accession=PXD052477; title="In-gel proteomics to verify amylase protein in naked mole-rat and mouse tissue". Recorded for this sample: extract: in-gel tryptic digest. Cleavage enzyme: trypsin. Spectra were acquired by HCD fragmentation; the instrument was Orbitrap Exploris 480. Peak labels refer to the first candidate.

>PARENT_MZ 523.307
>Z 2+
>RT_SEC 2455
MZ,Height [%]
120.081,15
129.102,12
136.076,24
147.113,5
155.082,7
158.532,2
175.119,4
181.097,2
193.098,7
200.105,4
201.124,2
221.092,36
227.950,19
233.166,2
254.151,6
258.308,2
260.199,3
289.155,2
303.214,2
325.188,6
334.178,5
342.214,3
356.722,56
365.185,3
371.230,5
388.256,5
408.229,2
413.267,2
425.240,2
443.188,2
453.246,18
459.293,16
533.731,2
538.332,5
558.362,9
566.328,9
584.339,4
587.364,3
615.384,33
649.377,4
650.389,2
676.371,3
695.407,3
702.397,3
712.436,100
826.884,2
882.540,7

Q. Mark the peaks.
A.
- y(1), 147.113
- y(2), 260.199
- y(3), 388.256
- y(4), 459.293
- y(5), 558.362
- y(6), 615.384
- y(7), 712.436
- y(7)++, 356.722
- y(8)++, 413.267
- y(9), 882.540
- b(2), 221.092
- b(3), 334.178
- y(1)-H2O, 129.102
- y(3)-NH3, 371.230
- y(7)-NH3, 695.407
- a(2), 193.098
- int PG, 155.082
- int AQ, 200.105
- int PGV, 254.151
- int GLPG, 325.188
- int PGVAQ, 453.246
- int PGVAQL, 566.328
- Y immonium, 136.076

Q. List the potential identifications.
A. YGLPGVAQLK [firm]

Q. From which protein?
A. Endonuclease (Endog, A0AAX6PDC5, Heterocephalus glaber), residues 69 to 78.

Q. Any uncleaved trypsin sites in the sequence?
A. There are none.